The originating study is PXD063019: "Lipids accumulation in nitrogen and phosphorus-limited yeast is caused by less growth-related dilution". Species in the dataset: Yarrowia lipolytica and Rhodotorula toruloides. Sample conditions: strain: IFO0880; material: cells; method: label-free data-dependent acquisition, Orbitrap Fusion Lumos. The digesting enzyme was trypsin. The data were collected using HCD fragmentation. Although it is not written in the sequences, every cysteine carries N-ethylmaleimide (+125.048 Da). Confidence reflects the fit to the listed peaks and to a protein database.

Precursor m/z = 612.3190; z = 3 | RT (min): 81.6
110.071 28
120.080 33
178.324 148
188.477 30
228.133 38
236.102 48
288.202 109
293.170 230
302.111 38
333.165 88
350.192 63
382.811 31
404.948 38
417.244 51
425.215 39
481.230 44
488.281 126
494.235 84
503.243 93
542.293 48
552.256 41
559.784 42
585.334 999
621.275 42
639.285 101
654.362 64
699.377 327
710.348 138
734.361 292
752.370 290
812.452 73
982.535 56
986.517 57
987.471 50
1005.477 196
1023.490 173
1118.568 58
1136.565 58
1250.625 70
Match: DWLHSIPSSLNPAEIR - confident
Mods: none; Formula: C82H127N23O25; Share of listed intensity explained: 81%; Cleavages seen: 11 of 15; Measured neutral mass: 1833.935 Da; Residues whose order the peaks leave open: D1-W2, L3-H4, I15-R16
Explained peaks:
110.071 28 immonium H
120.080 33 ?
178.324 148 ?
188.477 30 ?
228.133 38 internal LN
236.102 48 ?
288.202 109 y2
293.170 230 y5++
302.111 38 b2
333.165 88 ?
350.192 63 y6++
382.811 31 ?
404.948 38 ?
417.244 51 y3
425.215 39 b7++
481.230 44 ?
488.281 126 y4
494.235 84 ?
503.243 93 b9-H2O++
542.293 48 y10++
552.256 41 b4
559.784 42 b10-H2O++
585.334 999 y5
621.275 42 b5-H2O
639.285 101 b5
654.362 64 ?
699.377 327 y6
710.348 138 ?
734.361 292 b6-H2O
752.370 290 b6
812.452 73 y7
982.535 56 ?
986.517 57 y9
987.471 50 ?
1005.477 196 b9-H2O
1023.490 173 b9
1118.568 58 b10-H2O
1136.565 58 b10
1250.625 70 b11